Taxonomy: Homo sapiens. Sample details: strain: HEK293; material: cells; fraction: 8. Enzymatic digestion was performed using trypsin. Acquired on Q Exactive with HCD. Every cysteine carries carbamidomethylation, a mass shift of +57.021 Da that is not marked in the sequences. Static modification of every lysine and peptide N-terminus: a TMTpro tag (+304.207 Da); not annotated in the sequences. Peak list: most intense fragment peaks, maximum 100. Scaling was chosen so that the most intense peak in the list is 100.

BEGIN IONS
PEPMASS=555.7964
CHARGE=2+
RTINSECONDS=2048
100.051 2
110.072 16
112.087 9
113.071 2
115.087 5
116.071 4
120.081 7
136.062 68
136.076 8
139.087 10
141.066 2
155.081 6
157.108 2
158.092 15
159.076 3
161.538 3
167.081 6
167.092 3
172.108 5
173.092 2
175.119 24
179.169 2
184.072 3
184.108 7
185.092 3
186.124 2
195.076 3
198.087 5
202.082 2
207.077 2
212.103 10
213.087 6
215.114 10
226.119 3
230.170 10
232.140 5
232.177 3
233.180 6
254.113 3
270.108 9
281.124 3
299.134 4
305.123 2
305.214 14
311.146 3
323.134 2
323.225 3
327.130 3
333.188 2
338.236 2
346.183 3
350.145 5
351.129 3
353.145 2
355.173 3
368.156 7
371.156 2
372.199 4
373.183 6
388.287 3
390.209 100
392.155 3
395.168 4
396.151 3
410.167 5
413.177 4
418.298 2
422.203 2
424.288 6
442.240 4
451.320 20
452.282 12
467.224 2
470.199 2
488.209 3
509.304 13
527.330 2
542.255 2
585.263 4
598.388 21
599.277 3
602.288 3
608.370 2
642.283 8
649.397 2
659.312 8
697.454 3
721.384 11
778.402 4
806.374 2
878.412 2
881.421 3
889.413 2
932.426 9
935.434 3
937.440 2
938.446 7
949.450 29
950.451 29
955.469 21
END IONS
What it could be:
1) FGPDGTGR - 99%
Modified residues: only the fixed ones | Molecular formula: C42[13C]7H76N12[15N]2O15 | Calculated monoisotopic mass: 1109.5790 Da | Precursor mass error: -0.7 ppm | Backbone bonds with an ion: 6 of 7 | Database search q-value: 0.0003 | Taxon: Homo sapiens | Precursor neutral mass: 1109.578 Da | Stretches of unproven order: P3-D4
Peak identities:
ion	m/z
imm R-NH3	112.087
imm F	120.081
y1-H2O	157.108
y1-NH3	158.092
y1	175.119
y2-NH3	215.114
y2	232.140
internal-GPD	270.108
intact tag	305.214
internal-GPDG	327.130
y3	333.188
internal-PDGT	371.156
y4-H2O	372.199
y4-NH3	373.183
y4	390.209
a1	424.288
b1	452.282
y5-NH3	488.209
b2	509.304
y6-NH3	585.263
y6	602.288
y7-NH3	642.283
y7	659.312
b4	721.384
b5	778.402